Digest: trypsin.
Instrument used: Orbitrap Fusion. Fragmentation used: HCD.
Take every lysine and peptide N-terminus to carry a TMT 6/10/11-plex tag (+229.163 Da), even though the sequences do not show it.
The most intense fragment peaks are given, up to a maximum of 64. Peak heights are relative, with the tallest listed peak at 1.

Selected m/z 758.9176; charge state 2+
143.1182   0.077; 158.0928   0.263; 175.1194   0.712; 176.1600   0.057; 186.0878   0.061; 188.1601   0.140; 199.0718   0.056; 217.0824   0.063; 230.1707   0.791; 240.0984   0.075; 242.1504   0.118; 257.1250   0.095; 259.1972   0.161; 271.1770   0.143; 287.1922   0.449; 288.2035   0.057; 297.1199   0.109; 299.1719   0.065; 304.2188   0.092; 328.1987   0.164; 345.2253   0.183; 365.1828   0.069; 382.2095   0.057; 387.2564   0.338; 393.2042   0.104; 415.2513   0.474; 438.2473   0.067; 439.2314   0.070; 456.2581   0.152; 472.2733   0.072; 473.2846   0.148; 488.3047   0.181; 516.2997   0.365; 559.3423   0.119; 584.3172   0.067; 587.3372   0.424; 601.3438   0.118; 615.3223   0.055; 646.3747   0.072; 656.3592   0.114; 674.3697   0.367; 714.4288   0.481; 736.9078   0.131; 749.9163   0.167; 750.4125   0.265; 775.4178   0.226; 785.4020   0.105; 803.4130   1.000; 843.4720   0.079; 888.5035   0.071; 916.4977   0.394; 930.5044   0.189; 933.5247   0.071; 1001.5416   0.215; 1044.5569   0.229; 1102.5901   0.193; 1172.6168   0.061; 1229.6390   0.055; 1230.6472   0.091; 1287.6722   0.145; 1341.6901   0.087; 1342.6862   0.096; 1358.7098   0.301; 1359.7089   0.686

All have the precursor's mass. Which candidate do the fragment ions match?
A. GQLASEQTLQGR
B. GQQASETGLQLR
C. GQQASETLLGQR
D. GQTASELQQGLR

(D)

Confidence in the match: very strong
Fragment annotation: 158.09: y1-NH3, 175.12: y1, 186.09: int. QG, 199.07: int. SE-H2O, 217.08: int. SE, 230.17: intact tag, 242.15: int. LQ, 257.13: int. QQ, 259.20: a1, 271.18: y2-NH3, 287.19: b1, 288.20: y2, 299.17: int. QGL, 328.20: y3-NH3, 345.23: y3, 387.26: a2, 415.25: b2, 456.26: y4-NH3, 473.28: y4, 488.30: a3, 516.30: b3, 559.34: a4, 584.32: y5-NH3, 587.34: b4, 601.34: y5, 646.37: a5, 656.36: b5-H2O, 674.37: b5, 714.43: y6, 749.92: precursor-H2O++, 750.41: precursor-NH3++, 775.42: a6, 785.40: b6-H2O, 803.41: b6, 843.47: y7, 888.50: a7, 916.50: b7, 930.50: y8, 1001.54: y9, 1044.56: b8, 1102.59: y10, 1172.62: b9, 1229.64: b10, 1230.65: y11